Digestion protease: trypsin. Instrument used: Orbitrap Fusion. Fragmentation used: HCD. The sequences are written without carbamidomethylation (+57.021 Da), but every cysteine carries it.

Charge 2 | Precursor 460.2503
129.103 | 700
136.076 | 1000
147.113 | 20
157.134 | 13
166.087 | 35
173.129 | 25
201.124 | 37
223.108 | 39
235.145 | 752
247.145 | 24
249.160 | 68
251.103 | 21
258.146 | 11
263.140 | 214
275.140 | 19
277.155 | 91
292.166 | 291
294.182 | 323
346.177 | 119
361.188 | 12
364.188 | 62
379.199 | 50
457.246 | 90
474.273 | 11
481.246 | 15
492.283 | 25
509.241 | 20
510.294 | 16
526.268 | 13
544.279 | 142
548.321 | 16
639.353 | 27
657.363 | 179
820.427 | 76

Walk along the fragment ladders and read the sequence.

The precursor at m/z 460.2503 with charge 2+ has a neutral mass of 918.486 Da.

y ladder (C-terminus first), start = water + proton (19.018):
y1 166.087: +147.069 = F
y2 294.182: +128.095 = K
y3 457.246: +163.064 = Y
y4 544.279: +87.033 = S
y5 657.363: +113.084 = L/I
y6 820.427: +163.064 = Y
The gap from the last y ion to the whole peptide (MH+) is 99.07, which corresponds to V

The matched peptide reads VYLSYKF and has a calculated mass of 918.485 Da. The ladders do not distinguish L from I.

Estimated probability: 99%
Labelled peaks: y1 166.087, y2 294.182, y3 457.246, y4 544.279, y5 657.363, y6 820.427, b2 263.140, y2-NH3 277.155, y4-H2O 526.268, y5-H2O 639.353, a2 235.145, LS-CO internal 173.129, LS internal 201.124, SY-CO internal 223.108, SY internal 251.103, YK internal 292.166, YLS-H2O internal 346.177, SYK-H2O internal 361.188, YLS internal 364.188, SYK internal 379.199, LSYK internal 492.283, immonium Y 136.076